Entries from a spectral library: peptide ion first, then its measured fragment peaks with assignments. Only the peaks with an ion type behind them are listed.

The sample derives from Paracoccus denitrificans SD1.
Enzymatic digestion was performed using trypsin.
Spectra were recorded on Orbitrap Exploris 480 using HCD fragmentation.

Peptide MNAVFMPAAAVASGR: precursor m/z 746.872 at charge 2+
104.053	10	imm. M
120.081	11	imm. F
143.118	4	AV-CO internal
158.092	2	y1-NH3
171.113	4	AV internal
175.119	7	y1
186.087	6	NA internal
229.064	2	b2-NH3
240.134	1	PAA internal
246.091	40	b2
285.156	8	NAV internal
300.099	2	b3-NH3
317.128	67	b3
318.183	2	AVF internal
371.173	7	MPAA internal
388.203	7	a4
399.169	2	b4-NH3
400.223	6	y9++
416.195	9	b4
432.224	4	NAVF internal
535.271	2	a5
546.239	2	b5-NH3
560.313	4	y6
563.262	6	b5
631.353	4	y7
694.302	1	b6
702.393	2	y8
738.367	5	precursor-NH3++
782.411	2	y9-NH3
799.441	100	y9
913.451	1	y10-NH3
930.482	35	y10
1077.551	68	y11
1176.621	14	y12
Assignment confidence: 0.99

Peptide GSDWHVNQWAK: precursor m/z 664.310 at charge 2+
101.071	3	imm. Q
110.072	31	imm. H
129.102	38	y1-H2O
130.086	27	y1-NH3
147.113	51	y1
159.092	100	imm. W
200.140	8	y2-H2O
218.150	33	y2
237.135	4	HV internal
242.077	12	b3-H2O
243.109	4	NQ internal
260.088	4	b3
324.146	8	WH internal
404.228	21	y3
418.171	8	a4
429.189	3	NQW internal
441.732	37	y7++
446.166	3	b4
479.236	3	HVNQ internal
526.259	10	y8-NH3++
534.773	23	y8++
555.228	20	a5
583.226	26	b5
635.800	4	y10++
646.329	29	y5
654.296	4	a6
655.305	14	precursor-H2O++
655.806	17	precursor-NH3++
682.293	14	b6
728.374	3	y6-NH3
745.402	41	y6
796.337	8	b7
882.458	48	y7
924.393	19	b8
1068.529	3	y8
1181.515	9	b10
Assignment confidence: 0.99

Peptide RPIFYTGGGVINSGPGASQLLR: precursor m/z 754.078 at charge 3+
155.081	5	GP internal
158.092	7	y1-NH3
175.119	13	y1
184.072	5	NS-H2O internal
202.083	11	NS internal
212.103	2	GPG internal
226.119	2	PGA internal
228.134	10	IN internal
233.165	3	IF-CO internal
261.159	2	IF internal
283.142	3	GPGA internal
288.203	7	y2
297.156	2	INS-H2O internal
315.166	3	INS internal
367.246	3	b3
401.288	4	y3
409.221	2	b7-H2O++
421.248	46	y8++
446.737	7	b8++
449.759	10	y9++
466.240	2	b9-H2O++
475.247	18	b9++
484.271	5	y10-H2O++
493.275	4	y10++
514.313	3	b4
524.781	10	b10++
529.348	5	y4
541.291	5	y11-H2O++
550.294	3	y11++
581.327	5	b11++
597.831	3	y12-H2O++
598.328	3	y12-NH3++
616.378	30	y5
638.347	3	b12++
672.855	4	b13-H2O++
677.377	6	b5
681.862	8	b13++
687.417	12	y6
701.369	3	b14-H2O++
744.436	25	y7
748.079	4	precursor-H2O+++
778.425	6	b6
835.453	4	b7
841.489	89	y8
865.448	3	y18-NH3++
892.467	6	b8
898.510	57	y9
949.489	66	b9
985.544	40	y10
1020.563	30	a10
1031.540	2	b10-NH3
1048.557	100	b10
1081.580	7	y11-H2O
1082.562	16	y11-NH3
1099.586	56	y11
1133.648	16	a11
1161.643	34	b11
1195.650	6	y12-NH3
1212.667	13	y12
1275.682	10	b12
1334.714	4	a13
1362.711	6	b13
1391.746	3	a14
1402.707	4	b14-NH3
1419.738	16	b14
Assignment confidence: 0.99

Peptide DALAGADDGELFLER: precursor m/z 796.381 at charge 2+
120.081	5	imm. F
129.066	8	AG internal
157.133	9	AL-CO internal
159.077	15	a2
175.119	23	y1
185.128	14	AL internal
187.071	56	b2
200.103	6	AGA internal
242.150	6	LAG internal
244.092	8	GAD internal
272.160	13	a3
282.145	4	b3-H2O
287.133	2	y2-NH3
300.155	74	b3
304.161	9	y2
315.129	14	AGAD internal
371.193	14	b4
400.220	7	y3-NH3
410.204	2	b5-H2O
417.245	13	y3
428.214	10	b5
471.254	4	a6
499.253	3	b6
547.284	8	y4-NH3
564.313	17	y4
677.398	16	y5
694.353	10	y13-H2O++
806.441	5	y6
863.462	37	y7
978.488	27	y8
1093.516	41	y9
1164.553	21	y10
1203.565	3	y11-H2O
1221.575	100	y11
1274.596	3	y12-H2O
1292.612	55	y12
Assignment confidence: 0.99

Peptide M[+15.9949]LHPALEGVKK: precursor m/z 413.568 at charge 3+
86.097	100	imm. L/I
102.055	23	imm. E
110.072	45	imm. H
129.102	55	y1-H2O
130.087	14	y1-NH3
147.113	23	y1
197.128	2	b2-CH4SO
216.152	4	y4++
233.132	6	a2
271.669	8	y5-H2O++
275.207	10	y2
283.641	5	b5++
306.156	4	HPA internal
334.187	11	b3-CH4SO
392.238	7	precursor-CH4SO+++
398.186	7	b3
421.261	13	y8++
431.297	17	y4
489.790	7	y9++
502.274	13	b5-CH4SO
542.328	7	y5-H2O
560.340	16	y5
566.279	9	b5
673.422	8	y6
679.358	4	b6
744.461	3	y7
841.509	5	y8
Assignment confidence: 0.99

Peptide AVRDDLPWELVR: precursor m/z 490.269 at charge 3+
102.055	3	imm. E
143.118	6	a2
158.092	4	y1-NH3
159.091	7	imm. W
171.112	1	b2
175.119	26	y1
185.165	1	LV-CO internal
213.160	1	LV internal
215.139	1	EL-CO internal
243.133	3	EL internal
256.144	11	PW-CO internal
257.160	4	y2-NH3
274.187	9	y2
279.137	6	b5++
284.139	14	PW internal
316.128	3	WE internal
327.213	1	b3
370.244	1	y3-NH3
384.206	6	b7++
387.162	4	RDD internal
387.271	31	y3
400.227	31	y6++
413.179	5	PWE internal
429.212	3	WEL internal
442.239	2	b4
477.249	1	b8++
486.229	2	VRDD internal
498.303	7	y4-H2O
516.314	69	y4
526.263	1	LPWE internal
539.258	1	b5-H2O
557.267	100	b5
642.356	6	a6
652.337	1	b6-H2O
670.351	91	b6
685.367	1	y5-NH3
702.393	64	y5
767.410	1	b7
799.446	30	y6
925.485	3	a8
953.474	6	b8
Assignment confidence: 0.99